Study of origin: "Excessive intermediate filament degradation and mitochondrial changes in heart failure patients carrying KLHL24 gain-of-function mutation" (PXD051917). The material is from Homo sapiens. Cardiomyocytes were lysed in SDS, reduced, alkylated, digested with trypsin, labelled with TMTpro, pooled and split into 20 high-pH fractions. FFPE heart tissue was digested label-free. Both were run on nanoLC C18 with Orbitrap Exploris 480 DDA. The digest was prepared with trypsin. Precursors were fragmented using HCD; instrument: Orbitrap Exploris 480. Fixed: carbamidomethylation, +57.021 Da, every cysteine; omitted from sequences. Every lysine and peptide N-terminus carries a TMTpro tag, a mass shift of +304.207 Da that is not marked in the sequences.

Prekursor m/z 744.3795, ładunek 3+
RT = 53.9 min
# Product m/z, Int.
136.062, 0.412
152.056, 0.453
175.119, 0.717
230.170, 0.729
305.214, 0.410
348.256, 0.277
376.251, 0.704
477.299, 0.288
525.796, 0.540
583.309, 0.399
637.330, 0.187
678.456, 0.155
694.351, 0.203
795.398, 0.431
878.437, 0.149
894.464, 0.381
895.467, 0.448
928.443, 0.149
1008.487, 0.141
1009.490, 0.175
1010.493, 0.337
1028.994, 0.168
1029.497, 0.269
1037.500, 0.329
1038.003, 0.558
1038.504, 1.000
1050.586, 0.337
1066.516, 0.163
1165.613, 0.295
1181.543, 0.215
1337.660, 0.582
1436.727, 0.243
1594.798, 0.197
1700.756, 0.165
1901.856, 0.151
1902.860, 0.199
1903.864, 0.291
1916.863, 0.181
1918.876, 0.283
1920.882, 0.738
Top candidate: ATCGTVGDDNEEAKR (99%)
Mods: only the fixed ones; Theoretical neutral mass: 2230.1145 Da; Precursor mass error: +1.0 ppm; Explained intensity: 49%; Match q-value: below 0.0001; Observed mass: 2230.117 Da
Peak identities: y1 175.119; y3 678.456; y6 1050.586; y6++ 525.796; y7 1165.613; y7++ 583.309; y9 1337.660; y10 1436.727; y12 1594.798; y14++ 928.443; b1 376.251; b2 477.299; b3 637.330; b4 694.351; b5 795.398; b6 894.464; b8 1066.516; b9 1181.543; a1 348.256; whole tag 305.214